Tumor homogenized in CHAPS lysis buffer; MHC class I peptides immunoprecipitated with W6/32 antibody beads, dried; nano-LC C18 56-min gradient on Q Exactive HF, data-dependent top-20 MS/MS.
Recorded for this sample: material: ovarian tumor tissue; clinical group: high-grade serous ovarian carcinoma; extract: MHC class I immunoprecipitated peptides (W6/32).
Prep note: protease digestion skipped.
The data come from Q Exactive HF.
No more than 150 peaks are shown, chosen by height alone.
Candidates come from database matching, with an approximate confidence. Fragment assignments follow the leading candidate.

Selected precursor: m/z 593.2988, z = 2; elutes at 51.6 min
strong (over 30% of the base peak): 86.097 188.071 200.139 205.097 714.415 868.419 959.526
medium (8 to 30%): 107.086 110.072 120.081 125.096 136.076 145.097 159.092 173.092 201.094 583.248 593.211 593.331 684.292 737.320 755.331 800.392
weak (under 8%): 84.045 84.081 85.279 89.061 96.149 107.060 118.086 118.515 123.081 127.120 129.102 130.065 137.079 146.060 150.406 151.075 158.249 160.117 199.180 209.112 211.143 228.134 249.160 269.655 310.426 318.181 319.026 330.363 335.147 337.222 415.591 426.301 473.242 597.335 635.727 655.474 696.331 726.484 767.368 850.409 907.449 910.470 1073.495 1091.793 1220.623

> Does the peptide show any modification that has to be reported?
No, nothing to report.

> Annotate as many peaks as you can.
86.10 = imm. L/I, 110.07 = imm. H, 145.10 = a2, 159.09 = imm. W, 173.09 = b2, 205.10 = y1, 318.18 = y2, 583.25 = b6, 684.29 = b7, 737.32 = b8-H2O, 755.33 = b8, 850.41 = b9-H2O, 868.42 = b9

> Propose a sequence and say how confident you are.
TASADHTALLW
How sure: 0.98

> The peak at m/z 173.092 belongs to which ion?
mz=173.092; ion=b2; description=the first 2 residues (TA), charge 1+

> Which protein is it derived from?
WD repeat-containing protein 37 (WDR37, Q9Y2I8), residues 174 to 184.